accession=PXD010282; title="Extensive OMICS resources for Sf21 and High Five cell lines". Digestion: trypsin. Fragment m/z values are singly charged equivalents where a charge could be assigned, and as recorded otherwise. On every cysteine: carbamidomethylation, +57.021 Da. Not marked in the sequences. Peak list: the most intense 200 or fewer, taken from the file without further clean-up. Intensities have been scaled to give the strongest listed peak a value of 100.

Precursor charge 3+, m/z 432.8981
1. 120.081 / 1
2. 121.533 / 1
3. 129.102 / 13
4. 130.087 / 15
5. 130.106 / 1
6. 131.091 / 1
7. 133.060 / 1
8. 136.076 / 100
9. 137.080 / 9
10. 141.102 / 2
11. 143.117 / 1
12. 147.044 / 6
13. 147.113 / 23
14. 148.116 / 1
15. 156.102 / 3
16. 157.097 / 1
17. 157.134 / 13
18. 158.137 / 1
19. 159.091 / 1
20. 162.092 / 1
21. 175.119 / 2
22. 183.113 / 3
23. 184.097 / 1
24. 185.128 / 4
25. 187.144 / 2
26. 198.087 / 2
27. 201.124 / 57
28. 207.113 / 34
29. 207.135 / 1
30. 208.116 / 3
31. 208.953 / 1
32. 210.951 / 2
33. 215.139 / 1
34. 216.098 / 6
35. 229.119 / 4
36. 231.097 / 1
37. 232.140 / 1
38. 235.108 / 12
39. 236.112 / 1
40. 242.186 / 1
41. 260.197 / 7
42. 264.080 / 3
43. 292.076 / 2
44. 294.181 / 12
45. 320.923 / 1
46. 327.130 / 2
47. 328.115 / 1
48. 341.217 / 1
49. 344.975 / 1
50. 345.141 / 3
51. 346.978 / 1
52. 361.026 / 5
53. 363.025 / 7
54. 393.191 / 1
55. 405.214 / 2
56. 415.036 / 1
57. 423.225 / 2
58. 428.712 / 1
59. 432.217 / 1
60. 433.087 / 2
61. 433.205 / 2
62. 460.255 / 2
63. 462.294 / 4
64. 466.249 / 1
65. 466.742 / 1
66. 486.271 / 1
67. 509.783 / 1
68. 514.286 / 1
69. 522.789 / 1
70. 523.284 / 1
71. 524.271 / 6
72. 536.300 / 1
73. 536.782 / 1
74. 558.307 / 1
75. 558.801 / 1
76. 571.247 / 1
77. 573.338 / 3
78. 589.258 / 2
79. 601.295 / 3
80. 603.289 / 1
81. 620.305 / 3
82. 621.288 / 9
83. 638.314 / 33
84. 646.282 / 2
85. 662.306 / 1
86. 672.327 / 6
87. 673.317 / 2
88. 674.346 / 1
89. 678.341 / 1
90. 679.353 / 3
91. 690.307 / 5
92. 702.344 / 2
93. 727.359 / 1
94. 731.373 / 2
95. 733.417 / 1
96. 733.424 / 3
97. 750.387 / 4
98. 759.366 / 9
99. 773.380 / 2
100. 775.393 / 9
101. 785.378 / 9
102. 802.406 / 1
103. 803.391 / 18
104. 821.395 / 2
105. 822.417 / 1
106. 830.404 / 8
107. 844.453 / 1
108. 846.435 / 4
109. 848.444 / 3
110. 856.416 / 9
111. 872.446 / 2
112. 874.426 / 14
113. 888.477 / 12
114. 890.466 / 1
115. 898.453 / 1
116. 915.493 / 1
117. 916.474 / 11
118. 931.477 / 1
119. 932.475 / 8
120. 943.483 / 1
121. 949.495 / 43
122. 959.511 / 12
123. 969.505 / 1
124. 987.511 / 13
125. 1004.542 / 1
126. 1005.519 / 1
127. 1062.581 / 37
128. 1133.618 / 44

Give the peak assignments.
147.113 y1
260.197 y2
462.294 y4
733.424 y6
848.444 y7
949.495 y8
1062.581 y9
1133.618 y10
235.108 b2
129.102 y1-H2O
130.087 y1-NH3
242.186 y2-H2O
931.477 y8-H2O
932.475 y8-NH3
466.249 y8-H2O²⁺
466.742 y8-NH3²⁺
522.789 y9-H2O²⁺
523.284 y9-NH3²⁺
558.307 y10-H2O²⁺
558.801 y10-NH3²⁺
207.113 a2
157.134 internal-AI-CO
185.128 internal-AI
187.144 internal-IT-CO
215.139 internal-IT
486.271 internal-ITDR
136.076 Imm-Y
130.106 y1-H2O isotope
131.091 y1-NH3 isotope
137.080 Imm-Y isotope
148.116 y1 isotope
158.137 internal-AI-CO isotope
208.116 a2 isotope
236.112 b2 isotope

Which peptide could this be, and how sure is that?
YAITDRDTTLK, probability 99%